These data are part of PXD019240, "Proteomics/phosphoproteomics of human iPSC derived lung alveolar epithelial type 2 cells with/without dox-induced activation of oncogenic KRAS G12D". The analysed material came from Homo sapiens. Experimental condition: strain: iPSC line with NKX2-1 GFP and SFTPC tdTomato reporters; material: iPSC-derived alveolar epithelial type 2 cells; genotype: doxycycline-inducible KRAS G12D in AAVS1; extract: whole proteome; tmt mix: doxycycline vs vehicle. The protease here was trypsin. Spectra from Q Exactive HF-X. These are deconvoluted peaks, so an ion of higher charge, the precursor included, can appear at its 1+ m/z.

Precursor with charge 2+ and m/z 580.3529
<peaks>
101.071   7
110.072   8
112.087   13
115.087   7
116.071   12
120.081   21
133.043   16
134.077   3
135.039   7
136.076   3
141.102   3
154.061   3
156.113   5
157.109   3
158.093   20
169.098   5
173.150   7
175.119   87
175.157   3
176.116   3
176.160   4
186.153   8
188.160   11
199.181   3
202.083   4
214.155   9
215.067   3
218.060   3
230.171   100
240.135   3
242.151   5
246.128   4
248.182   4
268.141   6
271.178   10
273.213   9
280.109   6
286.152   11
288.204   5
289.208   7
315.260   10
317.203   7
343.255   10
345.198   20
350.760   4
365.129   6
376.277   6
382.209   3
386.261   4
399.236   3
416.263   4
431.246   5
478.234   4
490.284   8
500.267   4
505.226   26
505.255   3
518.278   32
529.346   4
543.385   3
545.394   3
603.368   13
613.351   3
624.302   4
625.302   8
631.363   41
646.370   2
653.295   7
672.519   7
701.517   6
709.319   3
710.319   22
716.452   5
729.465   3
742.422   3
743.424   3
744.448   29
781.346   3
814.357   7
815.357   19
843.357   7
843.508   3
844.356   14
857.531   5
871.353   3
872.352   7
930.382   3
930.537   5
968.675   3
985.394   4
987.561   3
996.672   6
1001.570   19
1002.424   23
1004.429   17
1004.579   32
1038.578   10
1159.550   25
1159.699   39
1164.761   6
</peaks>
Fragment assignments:
101.071,immonium Q
112.087,immonium R-NH3
157.109,y_1-H2O
158.093,y_1-NH3
175.119,y_1
230.171,tag ion
286.152,y_2-NH3
289.208,a_1
317.203,b_1
399.236,y_3-NH3
416.263,y_3
431.246,b_2
490.284,a_3
500.267,b_3-H2O
518.278,b_3
529.346,y_4
603.368,a_4
613.351,b_4-H2O
631.363,b_4
716.452,a_5
729.465,y_6
744.448,b_5
843.508,y_7
857.531,b_6
1159.699,prec
Putative peptide: (+229.16)-SNSLLLQR
Match confidence: 98%
Molecular formula: C47[13C]4H91N14[15N]O15; Cleavages seen: 7 of 7; Source protein: Roquin-2 (RC3H2, Q9HBD1); Residues whose order the peaks leave open: none